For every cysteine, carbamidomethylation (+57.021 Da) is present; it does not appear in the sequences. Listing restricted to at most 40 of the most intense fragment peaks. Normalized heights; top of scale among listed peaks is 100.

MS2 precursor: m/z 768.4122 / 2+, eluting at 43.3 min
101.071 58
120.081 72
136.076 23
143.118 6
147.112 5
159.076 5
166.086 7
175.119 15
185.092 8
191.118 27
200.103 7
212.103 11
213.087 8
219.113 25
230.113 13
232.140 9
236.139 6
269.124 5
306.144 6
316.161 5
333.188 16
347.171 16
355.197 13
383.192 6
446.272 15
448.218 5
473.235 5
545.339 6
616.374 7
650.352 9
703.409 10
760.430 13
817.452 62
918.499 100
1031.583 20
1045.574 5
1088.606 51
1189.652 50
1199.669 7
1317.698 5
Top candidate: FAQTGITGGSAVITGR
Estimated confidence: 99%
Modified residues: none | Formula: C66H110N20O22 | Theoretical neutral mass: 1534.8104 Da | Mass error: -0.3 ppm | Bond coverage: 14 of 15 | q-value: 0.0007 | Measured neutral mass: 1534.810 Da | Order not fixed by the main ion series: F1-A2
Marked peaks: 101.07 is Q immonium; 120.08 is F immonium; 159.08 is TG internal; 175.12 is y1; 191.12 is a2; 200.10 is AQ internal; 212.10 is QT-H2O internal; 219.11 is b2; 230.11 is QT internal; 232.14 is y2; 316.16 is y3-NH3; 333.19 is y3; 347.17 is b3; 446.27 is y4; 448.22 is b4; 545.34 is y5; 616.37 is y6; 650.35 is y14-H2O²⁺; 703.41 is y7; 760.43 is y8; 817.45 is y9; 918.50 is y10; 1031.58 is y11; 1088.61 is y12; 1189.65 is y13

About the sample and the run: This sample is of Synechococcus elongatus PCC 7942 = FACHB-805 origin. Isolated thylakoid membranes digested in-solution with trypsin (Rapigest, ammonium bicarbonate), C18 StageTip desalting; nanoLC-MS/MS on a Q Exactive in data-dependent top-10 mode; label-free quantification in Progenesis QI. Experimental condition: strain: PCC 7942; material: isolated thylakoid membranes; genotype: wild type; medium: BG11; treatment: growth light (40 µmol photons m-2 s-1); time: 14 days. For digestion, trypsin was used. What were the spectra measured on? Q Exactive.